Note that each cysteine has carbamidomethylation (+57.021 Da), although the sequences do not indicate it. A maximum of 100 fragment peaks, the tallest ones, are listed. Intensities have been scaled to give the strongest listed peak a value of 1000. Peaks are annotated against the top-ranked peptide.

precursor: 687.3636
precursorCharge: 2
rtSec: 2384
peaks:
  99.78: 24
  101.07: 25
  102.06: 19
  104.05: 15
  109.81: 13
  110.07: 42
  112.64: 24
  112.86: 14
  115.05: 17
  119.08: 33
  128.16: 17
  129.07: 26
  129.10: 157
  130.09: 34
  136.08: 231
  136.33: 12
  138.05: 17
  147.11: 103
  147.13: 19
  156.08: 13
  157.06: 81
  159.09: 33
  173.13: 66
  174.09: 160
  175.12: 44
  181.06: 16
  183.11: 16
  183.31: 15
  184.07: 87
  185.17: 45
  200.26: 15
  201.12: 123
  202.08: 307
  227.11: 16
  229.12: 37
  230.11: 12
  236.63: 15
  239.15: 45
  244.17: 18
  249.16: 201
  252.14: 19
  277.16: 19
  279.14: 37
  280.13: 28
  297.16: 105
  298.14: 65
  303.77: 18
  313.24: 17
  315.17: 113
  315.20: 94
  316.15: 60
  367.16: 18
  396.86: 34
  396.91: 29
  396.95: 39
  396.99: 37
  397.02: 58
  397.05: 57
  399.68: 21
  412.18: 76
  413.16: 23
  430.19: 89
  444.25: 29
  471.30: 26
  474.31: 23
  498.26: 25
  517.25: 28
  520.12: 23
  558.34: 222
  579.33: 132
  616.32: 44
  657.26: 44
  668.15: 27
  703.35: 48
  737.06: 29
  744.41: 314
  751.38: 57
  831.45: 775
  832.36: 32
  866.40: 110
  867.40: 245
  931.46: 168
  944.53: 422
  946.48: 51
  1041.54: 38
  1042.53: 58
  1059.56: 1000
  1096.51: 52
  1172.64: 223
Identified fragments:
ion	m/z
y_9+	1059.56
y_7+	831.45
y_8+	944.53
y_6+	744.41
b_2+	202.08
y_10+	1172.64
y_5+	558.34
a_2+	174.09
y_1-H2O+	129.10
y_2-NH3+	201.12
b_3+	315.17
b_3-H2O+	297.16
y_1+	147.11
y_3+	315.20
b_4+	430.19
b_2-H2O+	184.07
b_4-H2O+	412.18
b_3-NH3+	298.14
internal-SID	316.15
y_9-NH3+	1042.53
y_9-H2O+	1041.54
internal-ID	229.12
y_1-NH3+	130.09
W immonium	159.09
internal-SWSR	517.25
y_4+	471.30
Sequence: NSIDLSWSRPAK (secure, 99%)
Error: +2.0 ppm
Explained intensity: 63%
Bonds covered: 9 of 11
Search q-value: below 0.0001
Observed mass: 1372.713 Da

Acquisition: Sample origin: Schistosoma mansoni. Sample details: material: esophageal fragment; time: adult, 45 days after mouse infection. Peptides were produced with trypsin as the protease.